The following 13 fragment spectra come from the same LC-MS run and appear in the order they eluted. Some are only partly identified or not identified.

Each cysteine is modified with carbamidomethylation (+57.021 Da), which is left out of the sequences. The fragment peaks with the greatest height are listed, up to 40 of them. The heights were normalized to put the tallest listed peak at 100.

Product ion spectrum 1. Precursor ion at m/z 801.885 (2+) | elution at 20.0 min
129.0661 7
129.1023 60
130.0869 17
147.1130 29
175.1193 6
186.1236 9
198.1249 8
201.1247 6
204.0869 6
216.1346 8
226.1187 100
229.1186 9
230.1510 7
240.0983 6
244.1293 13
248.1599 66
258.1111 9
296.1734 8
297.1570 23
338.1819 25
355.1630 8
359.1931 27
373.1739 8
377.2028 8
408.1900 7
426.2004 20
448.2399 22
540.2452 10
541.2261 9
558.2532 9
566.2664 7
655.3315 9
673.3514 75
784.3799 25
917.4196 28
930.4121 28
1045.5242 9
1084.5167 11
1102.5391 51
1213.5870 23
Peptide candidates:
- GSVEQGKDEPQAETK [confident]
Modifications: none | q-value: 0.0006 | Protein's organism: Treponema denticola | Residues the ladder does not order: G1-V3, D8-E9, P10-Q11
Interpreted peaks:
129.0661 7 unknown
129.1023 60 y(1)-H2O
130.0869 17 y(1)-NH3
147.1130 29 y(1)
175.1193 6 unknown
186.1236 9 internal GK
198.1249 8 unknown
201.1247 6 internal VE-CO
204.0869 6 unknown
216.1346 8 a(3)
226.1187 100 b(3)-H2O
229.1186 9 internal VE
230.1510 7 y(2)-H2O
240.0983 6 unknown
244.1293 13 b(3)
248.1599 66 y(2)
258.1111 9 unknown
296.1734 8 unknown
297.1570 23 internal PQA
338.1819 25 unknown
355.1630 8 b(4)-H2O
359.1931 27 y(3)-H2O
373.1739 8 b(4)
377.2028 8 y(3)
408.1900 7 unknown
426.2004 20 internal EPQA
448.2399 22 y(4)
540.2452 10 b(6)-H2O
541.2261 9 b(6)-NH3
558.2532 9 b(6)
566.2664 7 unknown
655.3315 9 unknown
673.3514 75 y(6)
784.3799 25 y(7)-H2O
917.4196 28 y(8)
930.4121 28 b(9)
1045.5242 9 y(9)
1084.5167 11 y(10)-H2O
1102.5391 51 y(10)
1213.5870 23 unknown

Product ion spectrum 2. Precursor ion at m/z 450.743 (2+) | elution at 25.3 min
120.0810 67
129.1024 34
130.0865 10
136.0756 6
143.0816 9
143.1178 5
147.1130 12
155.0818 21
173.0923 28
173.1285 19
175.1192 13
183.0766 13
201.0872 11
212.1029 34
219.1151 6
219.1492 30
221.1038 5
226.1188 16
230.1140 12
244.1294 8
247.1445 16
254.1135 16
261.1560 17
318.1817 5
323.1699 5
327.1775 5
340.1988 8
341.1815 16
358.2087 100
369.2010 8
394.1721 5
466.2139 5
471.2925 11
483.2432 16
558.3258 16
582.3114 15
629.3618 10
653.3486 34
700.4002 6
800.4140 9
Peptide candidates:
- EAAASLPNK [confident]
Modifications: none | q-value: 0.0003 | Protein's organism: Treponema denticola | Residues the ladder does not order: E1-A2
Interpreted peaks:
120.0810 67 unknown
129.1024 34 y(1)-H2O
130.0865 10 y(1)-NH3
136.0756 6 unknown
143.0816 9 internal AA
143.1178 5 unknown
147.1130 12 y(1)
155.0818 21 unknown
173.0923 28 a(2)
173.1285 19 unknown
175.1192 13 unknown
183.0766 13 b(2)-H2O
201.0872 11 b(2)
212.1029 34 internal PN
219.1151 6 unknown
219.1492 30 unknown
221.1038 5 unknown
226.1188 16 unknown
230.1140 12 internal AAS
244.1294 8 a(3)
247.1445 16 unknown
254.1135 16 b(3)-H2O
261.1560 17 y(2)
318.1817 5 unknown
323.1699 5 unknown
327.1775 5 unknown
340.1988 8 y(3)-H2O
341.1815 16 y(3)-NH3
358.2087 100 y(3)
369.2010 8 unknown
394.1721 5 unknown
466.2139 5 unknown
471.2925 11 y(4)
483.2432 16 unknown
558.3258 16 y(5)
582.3114 15 unknown
629.3618 10 y(6)
653.3486 34 unknown
700.4002 6 y(7)
800.4140 9 unknown

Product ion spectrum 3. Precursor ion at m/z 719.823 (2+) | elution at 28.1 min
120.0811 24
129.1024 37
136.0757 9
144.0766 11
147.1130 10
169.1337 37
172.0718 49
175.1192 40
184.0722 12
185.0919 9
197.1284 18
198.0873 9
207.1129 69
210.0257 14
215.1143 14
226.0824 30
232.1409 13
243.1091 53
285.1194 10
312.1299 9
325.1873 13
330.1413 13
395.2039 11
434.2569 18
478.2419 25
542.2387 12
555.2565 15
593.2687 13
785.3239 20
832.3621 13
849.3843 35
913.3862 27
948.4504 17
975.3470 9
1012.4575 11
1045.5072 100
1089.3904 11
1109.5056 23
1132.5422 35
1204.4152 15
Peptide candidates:
- NGASPVQQDM(ox)YGR [confident]
Modifications: oxidation on M10 | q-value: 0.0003 | Protein's organism: Treponema denticola | Residues the ladder does not order: N1-G2, Q8-D9
Interpreted peaks:
120.0811 24 unknown
129.1024 37 unknown
136.0757 9 imm Y
144.0766 11 a(2)
147.1130 10 unknown
169.1337 37 unknown
172.0718 49 b(2)
175.1192 40 y(1)
184.0722 12 unknown
185.0919 9 unknown
197.1284 18 unknown
198.0873 9 unknown
207.1129 69 unknown
210.0257 14 unknown
215.1143 14 a(3)
226.0824 30 b(3)-NH3
232.1409 13 y(2)
243.1091 53 b(3)
285.1194 10 unknown
312.1299 9 b(4)-H2O
325.1873 13 internal PVQ
330.1413 13 b(4)
395.2039 11 y(3)
434.2569 18 unknown
478.2419 25 y(4)-CH4SO
542.2387 12 y(4)
555.2565 15 y(9)^2+
593.2687 13 y(5)-CH4SO
785.3239 20 y(6)
832.3621 13 unknown
849.3843 35 y(7)-CH4SO
913.3862 27 y(7)
948.4504 17 y(8)-CH4SO
975.3470 9 unknown
1012.4575 11 y(8)
1045.5072 100 y(9)-CH4SO
1089.3904 11 unknown
1109.5056 23 y(9)
1132.5422 35 y(10)-CH4SO
1204.4152 15 unknown

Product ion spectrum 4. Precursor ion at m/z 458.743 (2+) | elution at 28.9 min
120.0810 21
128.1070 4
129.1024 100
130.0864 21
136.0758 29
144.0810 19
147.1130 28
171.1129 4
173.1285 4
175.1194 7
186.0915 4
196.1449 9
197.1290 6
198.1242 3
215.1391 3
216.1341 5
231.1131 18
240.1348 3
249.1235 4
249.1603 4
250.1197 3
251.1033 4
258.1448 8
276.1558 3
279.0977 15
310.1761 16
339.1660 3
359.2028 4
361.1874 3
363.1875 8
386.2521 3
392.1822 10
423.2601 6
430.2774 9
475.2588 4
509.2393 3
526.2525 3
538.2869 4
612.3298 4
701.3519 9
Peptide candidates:
- SKYDLYK [confident]
Modifications: none | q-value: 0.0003 | Protein's organism: Treponema denticola | Residues the ladder does not order: S1-K2
Interpreted peaks:
120.0810 21 unknown
128.1070 4 unknown
129.1024 100 y(1)-H2O
130.0864 21 y(1)-NH3
136.0758 29 imm Y
144.0810 19 unknown
147.1130 28 y(1)
171.1129 4 unknown
173.1285 4 unknown
175.1194 7 unknown
186.0915 4 unknown
196.1449 9 unknown
197.1290 6 unknown
198.1242 3 b(2)-H2O
215.1391 3 unknown
216.1341 5 b(2)
231.1131 18 unknown
240.1348 3 unknown
249.1235 4 unknown
249.1603 4 unknown
250.1197 3 unknown
251.1033 4 unknown
258.1448 8 unknown
276.1558 3 unknown
279.0977 15 unknown
310.1761 16 y(2)
339.1660 3 unknown
359.2028 4 unknown
361.1874 3 b(3)-H2O
363.1875 8 unknown
386.2521 3 unknown
392.1822 10 internal YDL
423.2601 6 y(3)
430.2774 9 unknown
475.2588 4 unknown
509.2393 3 unknown
526.2525 3 unknown
538.2869 4 y(4)
612.3298 4 unknown
701.3519 9 y(5)

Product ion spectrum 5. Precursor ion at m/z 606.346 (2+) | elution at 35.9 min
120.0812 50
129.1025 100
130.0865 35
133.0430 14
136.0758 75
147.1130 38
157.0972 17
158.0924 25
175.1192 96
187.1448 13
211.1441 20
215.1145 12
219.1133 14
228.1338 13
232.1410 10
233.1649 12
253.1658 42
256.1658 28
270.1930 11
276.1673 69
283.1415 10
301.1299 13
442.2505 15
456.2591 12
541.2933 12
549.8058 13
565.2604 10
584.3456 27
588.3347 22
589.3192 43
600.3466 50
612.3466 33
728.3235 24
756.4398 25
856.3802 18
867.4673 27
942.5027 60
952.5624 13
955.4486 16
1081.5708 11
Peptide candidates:
- IRGEGVPTGIGR [confident]
Modifications: none | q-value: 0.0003 | Protein's organism: Treponema denticola | Residues the ladder does not order: G3-E4, G5-V6, P7-G9
Interpreted peaks:
120.0812 50 unknown
129.1025 100 unknown
130.0865 35 unknown
133.0430 14 unknown
136.0758 75 unknown
147.1130 38 unknown
157.0972 17 unknown
158.0924 25 y(1)-NH3
175.1192 96 y(1)
187.1448 13 unknown
211.1441 20 unknown
215.1145 12 y(2)-NH3
219.1133 14 unknown
228.1338 13 internal GIG
232.1410 10 y(2)
233.1649 12 unknown
253.1658 42 b(2)-NH3
256.1658 28 unknown
270.1930 11 b(2)
276.1673 69 unknown
283.1415 10 unknown
301.1299 13 unknown
442.2505 15 unknown
456.2591 12 b(4)
541.2933 12 y(11)-NH3^2+
549.8058 13 y(11)^2+
565.2604 10 unknown
584.3456 27 unknown
588.3347 22 unknown
589.3192 43 unknown
600.3466 50 y(6)
612.3466 33 b(6)
728.3235 24 unknown
756.4398 25 y(8)
856.3802 18 unknown
867.4673 27 b(9)
942.5027 60 y(10)
952.5624 13 unknown
955.4486 16 unknown
1081.5708 11 y(11)-NH3

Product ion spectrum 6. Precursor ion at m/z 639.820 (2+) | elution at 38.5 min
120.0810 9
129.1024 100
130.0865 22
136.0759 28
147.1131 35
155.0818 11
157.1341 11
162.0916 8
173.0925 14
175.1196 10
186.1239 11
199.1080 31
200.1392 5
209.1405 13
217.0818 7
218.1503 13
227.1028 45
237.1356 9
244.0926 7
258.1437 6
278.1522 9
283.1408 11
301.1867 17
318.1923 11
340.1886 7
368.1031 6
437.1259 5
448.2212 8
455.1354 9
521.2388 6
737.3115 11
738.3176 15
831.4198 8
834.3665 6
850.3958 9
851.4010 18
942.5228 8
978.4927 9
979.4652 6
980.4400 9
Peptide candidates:
- DGKFDEAANIAK [probable]
Modifications: none | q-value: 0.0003 | Protein's organism: Treponema denticola | Residues the ladder does not order: D1-K3, D5-A8, N9-I10
Interpreted peaks:
120.0810 9 imm F
129.1024 100 y(1)-H2O
130.0865 22 y(1)-NH3
136.0759 28 unknown
147.1131 35 y(1)
155.0818 11 unknown
157.1341 11 unknown
162.0916 8 unknown
173.0925 14 unknown
175.1196 10 unknown
186.1239 11 unknown
199.1080 31 unknown
200.1392 5 y(2)-H2O
209.1405 13 unknown
217.0818 7 unknown
218.1503 13 y(2)
227.1028 45 unknown
237.1356 9 unknown
244.0926 7 unknown
258.1437 6 unknown
278.1522 9 unknown
283.1408 11 b(3)-H2O
301.1867 17 unknown
318.1923 11 unknown
340.1886 7 unknown
368.1031 6 unknown
437.1259 5 unknown
448.2212 8 b(4)
455.1354 9 unknown
521.2388 6 unknown
737.3115 11 unknown
738.3176 15 unknown
831.4198 8 y(8)
834.3665 6 b(8)
850.3958 9 unknown
851.4010 18 unknown
942.5228 8 unknown
978.4927 9 y(9)
979.4652 6 unknown
980.4400 9 unknown

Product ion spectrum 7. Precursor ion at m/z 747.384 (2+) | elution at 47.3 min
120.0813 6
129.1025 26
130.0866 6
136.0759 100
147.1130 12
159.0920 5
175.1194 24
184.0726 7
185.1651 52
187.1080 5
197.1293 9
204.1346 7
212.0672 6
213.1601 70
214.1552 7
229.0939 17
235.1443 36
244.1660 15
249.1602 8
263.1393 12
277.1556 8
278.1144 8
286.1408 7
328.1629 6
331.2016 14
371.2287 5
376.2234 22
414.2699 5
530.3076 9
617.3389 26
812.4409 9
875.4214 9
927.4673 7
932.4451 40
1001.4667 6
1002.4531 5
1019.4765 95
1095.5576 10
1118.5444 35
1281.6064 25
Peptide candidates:
- VLYVSGEESGGQIR [confident]
Modifications: none | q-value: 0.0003 | Protein's organism: Treponema denticola | Residues the ladder does not order: V1-L2, G10-I13
Interpreted peaks:
120.0813 6 unknown
129.1025 26 unknown
130.0866 6 unknown
136.0759 100 imm Y
147.1130 12 unknown
159.0920 5 unknown
175.1194 24 y(1)
184.0726 7 unknown
185.1651 52 a(2)
187.1080 5 internal VS
197.1293 9 unknown
204.1346 7 unknown
212.0672 6 unknown
213.1601 70 b(2)
214.1552 7 unknown
229.0939 17 unknown
235.1443 36 internal YV-CO
244.1660 15 unknown
249.1602 8 internal LY-CO
263.1393 12 internal YV
277.1556 8 internal LY
278.1144 8 unknown
286.1408 7 unknown
328.1629 6 unknown
331.2016 14 unknown
371.2287 5 unknown
376.2234 22 b(3)
414.2699 5 unknown
530.3076 9 y(5)
617.3389 26 y(6)
812.4409 9 unknown
875.4214 9 y(8)
927.4673 7 unknown
932.4451 40 y(9)
1001.4667 6 y(10)-H2O
1002.4531 5 y(10)-NH3
1019.4765 95 y(10)
1095.5576 10 unknown
1118.5444 35 y(11)
1281.6064 25 y(12)

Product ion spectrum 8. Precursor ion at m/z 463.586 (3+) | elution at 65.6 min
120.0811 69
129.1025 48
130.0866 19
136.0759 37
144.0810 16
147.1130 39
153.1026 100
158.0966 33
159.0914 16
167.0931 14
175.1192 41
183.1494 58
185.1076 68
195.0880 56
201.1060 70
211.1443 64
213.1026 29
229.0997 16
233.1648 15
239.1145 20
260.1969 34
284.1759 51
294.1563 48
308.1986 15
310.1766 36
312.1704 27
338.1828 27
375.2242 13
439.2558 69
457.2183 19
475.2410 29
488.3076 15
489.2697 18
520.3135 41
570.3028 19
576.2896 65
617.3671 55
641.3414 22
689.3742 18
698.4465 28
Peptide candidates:
- GHVYLAMPPLYK [confident]
Modifications: none | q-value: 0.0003 | Protein's organism: Treponema denticola | Residues the ladder does not order: G1-H2, P9-L10
Interpreted peaks:
120.0811 69 unknown
129.1025 48 y(1)-H2O
130.0866 19 y(1)-NH3
136.0759 37 imm Y
144.0810 16 unknown
147.1130 39 y(1)
153.1026 100 unknown
158.0966 33 unknown
159.0914 16 unknown
167.0931 14 a(2)
175.1192 41 unknown
183.1494 58 unknown
185.1076 68 unknown
195.0880 56 b(2)
201.1060 70 unknown
211.1443 64 unknown
213.1026 29 unknown
229.0997 16 unknown
233.1648 15 unknown
239.1145 20 unknown
260.1969 34 unknown
284.1759 51 unknown
294.1563 48 b(3)
308.1986 15 internal PPL
310.1766 36 y(2)
312.1704 27 b(6)-H2O^2+
338.1828 27 unknown
375.2242 13 unknown
439.2558 69 unknown
457.2183 19 b(4)
475.2410 29 unknown
488.3076 15 unknown
489.2697 18 unknown
520.3135 41 y(4)
570.3028 19 b(5)
576.2896 65 unknown
617.3671 55 y(5)
641.3414 22 b(6)
689.3742 18 unknown
698.4465 28 unknown

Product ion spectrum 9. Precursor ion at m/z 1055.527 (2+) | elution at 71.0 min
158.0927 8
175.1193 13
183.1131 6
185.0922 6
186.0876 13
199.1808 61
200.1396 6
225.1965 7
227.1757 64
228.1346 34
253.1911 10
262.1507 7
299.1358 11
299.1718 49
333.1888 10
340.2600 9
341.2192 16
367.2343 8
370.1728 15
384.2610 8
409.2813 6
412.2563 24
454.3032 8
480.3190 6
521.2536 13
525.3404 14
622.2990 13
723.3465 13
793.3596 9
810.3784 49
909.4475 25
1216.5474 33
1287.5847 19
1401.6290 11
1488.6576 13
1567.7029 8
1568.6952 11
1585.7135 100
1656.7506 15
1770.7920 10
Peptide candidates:
- IILNAPSNACFVSTTGMASR [confident]
Modifications: only the fixed ones | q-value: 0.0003 | Protein's organism: Treponema denticola | Residues the ladder does not order: C10-F11, G16-M17
Interpreted peaks:
158.0927 8 y(1)-NH3
175.1193 13 y(1)
183.1131 6 unknown
185.0922 6 internal PS
186.0876 13 internal NA
199.1808 61 a(2)
200.1396 6 internal LN-CO
225.1965 7 unknown
227.1757 64 b(2)
228.1346 34 internal LN
253.1911 10 unknown
262.1507 7 y(2)
299.1358 11 internal PSN
299.1718 49 internal LNA
333.1888 10 y(3)
340.2600 9 b(3)
341.2192 16 internal ILN
367.2343 8 unknown
370.1728 15 internal NAPS
384.2610 8 unknown
409.2813 6 unknown
412.2563 24 internal ILNA
454.3032 8 b(4)
480.3190 6 unknown
521.2536 13 y(5)
525.3404 14 b(5)
622.2990 13 y(6)
723.3465 13 y(7)
793.3596 9 y(15)^2+
810.3784 49 y(8)
909.4475 25 y(9)
1216.5474 33 y(11)
1287.5847 19 y(12)
1401.6290 11 y(13)
1488.6576 13 y(14)
1567.7029 8 y(15)-H2O
1568.6952 11 y(15)-NH3
1585.7135 100 y(15)
1656.7506 15 y(16)
1770.7920 10 y(17)

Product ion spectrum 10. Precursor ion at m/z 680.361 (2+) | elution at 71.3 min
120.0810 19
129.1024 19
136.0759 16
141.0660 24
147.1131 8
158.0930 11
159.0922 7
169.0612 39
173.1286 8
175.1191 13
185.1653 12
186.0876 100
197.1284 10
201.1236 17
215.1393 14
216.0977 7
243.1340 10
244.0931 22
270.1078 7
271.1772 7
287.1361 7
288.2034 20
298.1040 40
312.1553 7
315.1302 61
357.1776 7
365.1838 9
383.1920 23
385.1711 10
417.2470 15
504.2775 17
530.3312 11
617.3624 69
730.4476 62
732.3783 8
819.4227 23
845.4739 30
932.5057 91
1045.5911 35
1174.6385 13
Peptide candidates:
- ANELSDISIERI [confident]
Modifications: none | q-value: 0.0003 | Protein's organism: Treponema denticola | Residues the ladder does not order: A1-N2, R11-I12
Interpreted peaks:
120.0810 19 unknown
129.1024 19 unknown
136.0759 16 unknown
141.0660 24 unknown
147.1131 8 unknown
158.0930 11 a(2)
159.0922 7 unknown
169.0612 39 b(2)-NH3
173.1286 8 internal LS-CO
175.1191 13 unknown
185.1653 12 unknown
186.0876 100 b(2)
197.1284 10 unknown
201.1236 17 internal LS
215.1393 14 internal EL-CO
216.0977 7 internal NE-CO
243.1340 10 internal EL
244.0931 22 internal NE
270.1078 7 unknown
271.1772 7 y(2)-NH3
287.1361 7 a(3)
288.2034 20 y(2)
298.1040 40 b(3)-NH3
312.1553 7 unknown
315.1302 61 b(3)
357.1776 7 internal NEL
365.1838 9 unknown
383.1920 23 unknown
385.1711 10 unknown
417.2470 15 y(3)
504.2775 17 unknown
530.3312 11 y(4)
617.3624 69 y(5)
730.4476 62 y(6)
732.3783 8 unknown
819.4227 23 unknown
845.4739 30 y(7)
932.5057 91 y(8)
1045.5911 35 y(9)
1174.6385 13 y(10)

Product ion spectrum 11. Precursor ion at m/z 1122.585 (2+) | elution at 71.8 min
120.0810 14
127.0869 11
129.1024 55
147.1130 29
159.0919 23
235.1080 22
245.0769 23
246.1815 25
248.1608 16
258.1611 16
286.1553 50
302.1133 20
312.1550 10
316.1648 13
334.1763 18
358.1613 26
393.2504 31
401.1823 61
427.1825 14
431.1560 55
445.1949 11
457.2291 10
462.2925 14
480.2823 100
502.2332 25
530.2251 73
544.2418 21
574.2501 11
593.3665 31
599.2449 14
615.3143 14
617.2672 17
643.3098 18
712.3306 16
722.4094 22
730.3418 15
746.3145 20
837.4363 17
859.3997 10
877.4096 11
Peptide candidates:
- SGKPTYGISTGFGELSTVTITK [possible]
Interpreted peaks:
120.0810 14 imm F
127.0869 11 unknown
129.1024 55 y(1)-H2O
147.1130 29 y(1)
159.0919 23 unknown
235.1080 22 unknown
245.0769 23 unknown
246.1815 25 unknown
248.1608 16 y(2)
258.1611 16 unknown
286.1553 50 unknown
302.1133 20 unknown
312.1550 10 unknown
316.1648 13 unknown
334.1763 18 unknown
358.1613 26 unknown
393.2504 31 unknown
401.1823 61 unknown
427.1825 14 unknown
431.1560 55 unknown
445.1949 11 unknown
457.2291 10 unknown
462.2925 14 y(4)
480.2823 100 unknown
502.2332 25 unknown
530.2251 73 unknown
544.2418 21 unknown
574.2501 11 unknown
593.3665 31 unknown
599.2449 14 unknown
615.3143 14 unknown
617.2672 17 unknown
643.3098 18 unknown
712.3306 16 unknown
722.4094 22 unknown
730.3418 15 unknown
746.3145 20 unknown
837.4363 17 unknown
859.3997 10 unknown
877.4096 11 unknown

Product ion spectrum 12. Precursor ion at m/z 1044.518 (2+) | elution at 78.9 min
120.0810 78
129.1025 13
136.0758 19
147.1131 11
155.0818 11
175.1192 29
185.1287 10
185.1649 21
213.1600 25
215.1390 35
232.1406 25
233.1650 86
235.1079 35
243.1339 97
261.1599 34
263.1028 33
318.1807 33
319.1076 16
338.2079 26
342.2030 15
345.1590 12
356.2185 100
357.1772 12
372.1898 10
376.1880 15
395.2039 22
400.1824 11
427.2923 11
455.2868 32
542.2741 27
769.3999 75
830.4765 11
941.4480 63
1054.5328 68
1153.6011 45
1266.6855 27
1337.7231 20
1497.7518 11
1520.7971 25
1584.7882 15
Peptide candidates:
- FIGADSCALVLGDNIFYGR [confident]
Modifications: only the fixed ones | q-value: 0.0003 | Protein's organism: Treponema denticola | Residues the ladder does not order: F1-I2, A4-D5, G12-D13, N14-I15
Interpreted peaks:
120.0810 78 imm F
129.1025 13 unknown
136.0758 19 imm Y
147.1131 11 unknown
155.0818 11 unknown
175.1192 29 y(1)
185.1287 10 internal AL
185.1649 21 internal LV-CO
213.1600 25 internal LV
215.1390 35 unknown
232.1406 25 y(2)
233.1650 86 a(2)
235.1079 35 unknown
243.1339 97 unknown
261.1599 34 b(2)
263.1028 33 unknown
318.1807 33 b(3)
319.1076 16 internal SCA
338.2079 26 unknown
342.2030 15 unknown
345.1590 12 internal CAL
356.2185 100 unknown
357.1772 12 internal IGAD
372.1898 10 unknown
376.1880 15 unknown
395.2039 22 y(3)
400.1824 11 internal LGDN
427.2923 11 unknown
455.2868 32 unknown
542.2741 27 y(4)
769.3999 75 y(6)
830.4765 11 unknown
941.4480 63 y(8)
1054.5328 68 y(9)
1153.6011 45 y(10)
1266.6855 27 y(11)
1337.7231 20 y(12)
1497.7518 11 y(13)
1520.7971 25 unknown
1584.7882 15 y(14)

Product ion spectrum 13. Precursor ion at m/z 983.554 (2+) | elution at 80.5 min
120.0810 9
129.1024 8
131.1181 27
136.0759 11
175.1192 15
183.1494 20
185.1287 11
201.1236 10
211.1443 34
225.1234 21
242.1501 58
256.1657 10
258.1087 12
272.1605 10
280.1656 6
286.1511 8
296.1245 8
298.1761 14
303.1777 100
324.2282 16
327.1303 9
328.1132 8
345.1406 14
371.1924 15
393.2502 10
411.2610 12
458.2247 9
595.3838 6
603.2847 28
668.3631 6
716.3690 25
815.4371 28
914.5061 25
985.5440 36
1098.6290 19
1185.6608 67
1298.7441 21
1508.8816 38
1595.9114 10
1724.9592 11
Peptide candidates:
- LQESPLISLAVVLGQDQR [confident]
Modifications: none | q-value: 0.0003 | Protein's organism: Treponema denticola | Residues the ladder does not order: L1-Q2, P5-L6, G14-D16
Interpreted peaks:
120.0810 9 unknown
129.1024 8 unknown
131.1181 27 unknown
136.0759 11 unknown
175.1192 15 y(1)
183.1494 20 internal PL-CO
185.1287 11 internal LA
201.1236 10 internal IS
211.1443 34 internal PL
225.1234 21 b(2)-NH3
242.1501 58 b(2)
256.1657 10 unknown
258.1087 12 internal QE
272.1605 10 internal SLA
280.1656 6 internal SPL-H2O
286.1511 8 y(2)-NH3
296.1245 8 unknown
298.1761 14 internal SPL
303.1777 100 y(2)
324.2282 16 internal PLI
327.1303 9 internal QES-H2O
328.1132 8 unknown
345.1406 14 internal QES
371.1924 15 b(3)
393.2502 10 unknown
411.2610 12 internal SPLI
458.2247 9 b(4)
595.3838 6 internal PLISLA
603.2847 28 y(5)
668.3631 6 b(6)
716.3690 25 y(6)
815.4371 28 y(7)
914.5061 25 y(8)
985.5440 36 y(9)
1098.6290 19 y(10)
1185.6608 67 y(11)
1298.7441 21 y(12)
1508.8816 38 y(14)
1595.9114 10 y(15)
1724.9592 11 y(16)

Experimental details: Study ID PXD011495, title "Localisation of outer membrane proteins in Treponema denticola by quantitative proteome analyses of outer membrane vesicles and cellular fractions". The sample comes from Treponema denticola ATCC 35405. Experimental condition: strain: ATCC 35405. Proteolysis was carried out with trypsin. Instrument used: Q Exactive. Fragmentation used: HCD.